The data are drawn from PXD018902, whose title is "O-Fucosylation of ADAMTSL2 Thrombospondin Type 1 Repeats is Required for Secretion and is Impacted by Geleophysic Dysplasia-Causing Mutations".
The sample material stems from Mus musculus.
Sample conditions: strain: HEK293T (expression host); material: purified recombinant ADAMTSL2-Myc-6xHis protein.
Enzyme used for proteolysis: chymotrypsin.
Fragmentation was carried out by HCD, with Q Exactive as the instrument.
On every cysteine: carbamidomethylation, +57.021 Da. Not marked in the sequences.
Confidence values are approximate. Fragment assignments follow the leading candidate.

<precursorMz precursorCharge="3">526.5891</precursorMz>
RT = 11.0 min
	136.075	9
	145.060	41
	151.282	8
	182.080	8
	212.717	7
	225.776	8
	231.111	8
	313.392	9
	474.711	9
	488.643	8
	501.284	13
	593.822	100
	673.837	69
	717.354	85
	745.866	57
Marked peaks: y1+ 182.080; y8++ 501.284; y10++ 593.822; y11++ 673.837; y12++ 717.354; y13++ 745.866; b2+ 145.060; imm Y 136.075
Peptide call: SGSCGQGRTIRHVY [90%]
Modifications: only the fixed ones
Formula: C64H104N24O21S
Precursor mass error: -4.7 ppm
Bonds covered: 6 of 13
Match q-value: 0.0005
From protein: ADAMTS-like protein 2 (Adamtsl2, Q7TSK7)
Precursor neutral mass: 1576.745 Da
Cleavage: one end was not made by the enzyme